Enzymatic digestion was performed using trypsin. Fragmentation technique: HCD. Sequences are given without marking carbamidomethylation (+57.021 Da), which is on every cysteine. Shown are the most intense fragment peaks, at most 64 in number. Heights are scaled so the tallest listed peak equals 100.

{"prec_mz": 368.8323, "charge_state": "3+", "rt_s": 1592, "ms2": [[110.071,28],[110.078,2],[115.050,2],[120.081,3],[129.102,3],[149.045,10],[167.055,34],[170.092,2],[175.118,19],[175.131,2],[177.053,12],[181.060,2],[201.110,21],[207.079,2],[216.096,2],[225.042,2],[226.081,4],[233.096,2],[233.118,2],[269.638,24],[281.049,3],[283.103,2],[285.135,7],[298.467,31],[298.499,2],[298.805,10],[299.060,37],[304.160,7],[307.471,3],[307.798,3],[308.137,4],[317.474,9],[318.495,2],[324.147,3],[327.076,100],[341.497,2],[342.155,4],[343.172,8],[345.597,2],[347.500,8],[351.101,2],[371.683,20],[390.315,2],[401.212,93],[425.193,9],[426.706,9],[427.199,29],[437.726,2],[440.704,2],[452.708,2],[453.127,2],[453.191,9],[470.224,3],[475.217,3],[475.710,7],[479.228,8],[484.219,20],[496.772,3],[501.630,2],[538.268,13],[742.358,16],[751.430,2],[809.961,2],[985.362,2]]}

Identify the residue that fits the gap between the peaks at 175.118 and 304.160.
Spacing 129.042 -> glutamate (E), residue mass 129.043.

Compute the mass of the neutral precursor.
By the relation M = (m/z − 1.00728) × 3, M is 1103.475 Da.

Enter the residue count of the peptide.
Length: 9 residues.

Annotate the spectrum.
401.212 is y3; 427.199 is y7-NH3(2+); 110.071 is immonium H; 269.638 is y4(2+); 201.110 is y3(2+); 371.683 is y6(2+); 175.118 is y1; 742.358 is y6; 538.268 is y4; 426.706 is y7-H2O(2+); 479.228 is y8(2+); 347.500 is parent-CH4SO(3+); 343.172 is y5(2+); 285.135 is internal-FH; 304.160 is y2; 342.155 is internal-GFH; 120.081 is immonium F; 470.224 is y8-H2O(2+); 216.096 is internal-SQ; 207.079 is a2

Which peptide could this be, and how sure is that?
M[Oxidation]SQGFHPER (99%)

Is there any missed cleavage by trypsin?
Count: 0.

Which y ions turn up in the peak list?
y1, y2, y3, y4, y5, y6 and y8.

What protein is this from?
Eukaryotic translation initiation factor 4 gamma 3 (EIF4G3, O43432), residues 548 to 556.